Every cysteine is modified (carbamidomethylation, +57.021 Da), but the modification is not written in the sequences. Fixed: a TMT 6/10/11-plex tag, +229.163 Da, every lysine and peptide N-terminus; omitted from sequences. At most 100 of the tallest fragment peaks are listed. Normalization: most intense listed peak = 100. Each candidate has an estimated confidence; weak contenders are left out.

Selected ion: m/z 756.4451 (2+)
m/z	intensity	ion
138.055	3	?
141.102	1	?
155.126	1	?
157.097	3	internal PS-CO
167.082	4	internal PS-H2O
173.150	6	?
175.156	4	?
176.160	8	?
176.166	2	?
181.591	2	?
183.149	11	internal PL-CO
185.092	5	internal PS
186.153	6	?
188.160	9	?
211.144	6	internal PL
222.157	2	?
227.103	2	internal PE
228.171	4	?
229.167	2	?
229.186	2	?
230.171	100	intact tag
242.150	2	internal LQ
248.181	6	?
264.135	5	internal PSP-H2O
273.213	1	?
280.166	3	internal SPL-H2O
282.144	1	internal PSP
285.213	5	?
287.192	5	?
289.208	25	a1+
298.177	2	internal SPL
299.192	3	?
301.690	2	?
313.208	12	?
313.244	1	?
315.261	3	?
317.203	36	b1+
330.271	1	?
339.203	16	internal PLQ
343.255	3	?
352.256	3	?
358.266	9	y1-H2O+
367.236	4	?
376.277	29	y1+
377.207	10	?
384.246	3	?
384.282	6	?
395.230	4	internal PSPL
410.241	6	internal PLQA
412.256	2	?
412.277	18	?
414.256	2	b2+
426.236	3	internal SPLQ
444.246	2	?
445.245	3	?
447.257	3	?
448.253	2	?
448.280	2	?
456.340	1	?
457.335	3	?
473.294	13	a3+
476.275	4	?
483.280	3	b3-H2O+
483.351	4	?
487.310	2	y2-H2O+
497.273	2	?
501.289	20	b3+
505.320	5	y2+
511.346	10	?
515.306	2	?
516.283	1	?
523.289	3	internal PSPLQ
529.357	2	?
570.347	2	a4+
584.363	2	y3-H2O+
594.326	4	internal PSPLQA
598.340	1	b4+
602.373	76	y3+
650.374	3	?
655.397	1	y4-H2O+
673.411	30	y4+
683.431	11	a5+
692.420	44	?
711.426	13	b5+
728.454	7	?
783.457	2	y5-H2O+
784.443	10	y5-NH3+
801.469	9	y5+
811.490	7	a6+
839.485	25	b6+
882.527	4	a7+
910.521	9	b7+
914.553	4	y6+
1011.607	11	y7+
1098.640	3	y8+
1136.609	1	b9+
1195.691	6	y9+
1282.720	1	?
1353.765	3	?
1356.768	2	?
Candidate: SPSPLQAPEK - 99%
Modifications: only the fixed ones; Formula: C62[13C]8H116N14[15N]2O20; Monoisotopic mass: 1510.8761 Da; Precursor mass error: -0.3 ppm; Matched intensity: 69%; Backbone bonds with an ion: 9 of 9; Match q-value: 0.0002; Protein match: EFR3 homolog B (Efr3b, A0A8I5ZM57); Species: Rattus norvegicus; Precursor neutral mass: 1510.876 Da

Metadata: Taxonomy: Rattus norvegicus. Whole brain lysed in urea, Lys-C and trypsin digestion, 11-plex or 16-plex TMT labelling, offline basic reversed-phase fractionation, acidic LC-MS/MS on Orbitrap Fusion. Recorded for this sample: material: whole brain. The proteins had been digested by trypsin. Data were collected with HCD fragmentation on Orbitrap Fusion.